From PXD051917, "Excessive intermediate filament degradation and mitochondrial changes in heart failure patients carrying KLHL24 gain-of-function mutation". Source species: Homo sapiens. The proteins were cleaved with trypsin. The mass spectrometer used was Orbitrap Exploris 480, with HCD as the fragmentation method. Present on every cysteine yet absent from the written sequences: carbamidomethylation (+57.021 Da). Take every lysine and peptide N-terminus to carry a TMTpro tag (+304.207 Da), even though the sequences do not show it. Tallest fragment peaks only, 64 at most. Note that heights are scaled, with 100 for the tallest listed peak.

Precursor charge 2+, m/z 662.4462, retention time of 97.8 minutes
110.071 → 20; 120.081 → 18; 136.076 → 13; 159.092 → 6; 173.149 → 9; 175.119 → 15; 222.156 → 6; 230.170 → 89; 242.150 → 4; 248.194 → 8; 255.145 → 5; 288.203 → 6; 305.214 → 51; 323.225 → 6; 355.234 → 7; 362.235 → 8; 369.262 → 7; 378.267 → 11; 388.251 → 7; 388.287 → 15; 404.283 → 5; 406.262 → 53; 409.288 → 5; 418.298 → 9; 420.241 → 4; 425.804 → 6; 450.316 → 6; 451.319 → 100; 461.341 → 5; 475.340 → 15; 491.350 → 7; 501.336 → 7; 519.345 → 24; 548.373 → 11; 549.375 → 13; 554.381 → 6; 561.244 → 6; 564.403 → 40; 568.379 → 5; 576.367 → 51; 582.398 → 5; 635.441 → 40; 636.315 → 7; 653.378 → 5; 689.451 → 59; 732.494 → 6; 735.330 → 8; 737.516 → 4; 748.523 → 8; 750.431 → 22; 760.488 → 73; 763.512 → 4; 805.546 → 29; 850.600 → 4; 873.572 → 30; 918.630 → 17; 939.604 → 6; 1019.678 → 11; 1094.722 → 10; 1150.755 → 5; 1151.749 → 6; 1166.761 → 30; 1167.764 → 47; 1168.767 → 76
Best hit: TLGLAIK
Confidence: 50%
Not ruled out: TLGIALK (50%)
Leucine and isoleucine cannot be told apart here.
Measured neutral mass: 1322.878 Da
Annotation, taking the likeliest candidate:
m/z 242.150: int GLA
m/z 305.214: whole tag
m/z 355.234: int LGLA
m/z 378.267: a1+
m/z 406.262: b1+
m/z 451.319: y1+
m/z 491.350: a2+
m/z 501.336: b2-H2O+
m/z 519.345: b2+
m/z 548.373: a3+
m/z 564.403: y2+
m/z 576.367: b3+
m/z 635.441: y3+
m/z 689.451: b4+
m/z 732.494: a5+
m/z 748.523: y4+
m/z 760.488: b5+
m/z 805.546: y5+
m/z 873.572: b6+
m/z 918.630: y6+